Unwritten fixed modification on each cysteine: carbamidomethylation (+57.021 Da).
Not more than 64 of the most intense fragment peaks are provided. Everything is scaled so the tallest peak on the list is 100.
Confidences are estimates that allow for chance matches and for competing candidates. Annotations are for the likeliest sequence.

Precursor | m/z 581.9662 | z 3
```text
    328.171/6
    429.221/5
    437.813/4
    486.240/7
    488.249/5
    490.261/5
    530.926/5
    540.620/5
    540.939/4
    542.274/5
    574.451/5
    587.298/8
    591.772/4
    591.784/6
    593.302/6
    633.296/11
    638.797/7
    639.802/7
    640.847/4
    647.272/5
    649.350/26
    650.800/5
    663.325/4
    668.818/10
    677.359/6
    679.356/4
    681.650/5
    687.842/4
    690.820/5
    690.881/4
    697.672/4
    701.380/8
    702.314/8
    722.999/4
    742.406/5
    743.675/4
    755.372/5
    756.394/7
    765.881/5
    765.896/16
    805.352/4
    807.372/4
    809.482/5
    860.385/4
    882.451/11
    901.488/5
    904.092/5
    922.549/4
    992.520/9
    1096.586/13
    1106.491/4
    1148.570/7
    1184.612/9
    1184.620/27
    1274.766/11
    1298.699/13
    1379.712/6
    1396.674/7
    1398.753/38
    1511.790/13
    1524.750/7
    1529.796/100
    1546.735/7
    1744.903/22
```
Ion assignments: 882.451 y(7); 1184.612 y(10); 649.350 y(11)^2; 1398.753 y(12); 1529.796 y(13); 1106.491 b(10); 640.847 y(11)-17^2; 690.881 y(12)-18^2; 1511.790 y(13)-18; 756.394 y(13)-18^2; 542.274 b(5)-18
Best candidate: DVMTISSKEN[Deamidated]LKSYK 25%

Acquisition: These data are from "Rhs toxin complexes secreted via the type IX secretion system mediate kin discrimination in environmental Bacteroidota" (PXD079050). Derived from Chryseobacterium nematophagum. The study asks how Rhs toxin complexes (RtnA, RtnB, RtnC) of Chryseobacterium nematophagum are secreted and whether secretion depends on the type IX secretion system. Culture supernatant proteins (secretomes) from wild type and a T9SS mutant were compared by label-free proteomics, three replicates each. Sample details: material: culture supernatant (secreted proteins); genotype: wild type; time: overnight culture; extract: TCA precipitation. The digesting enzyme was trypsin. MS used: timsTOF HT.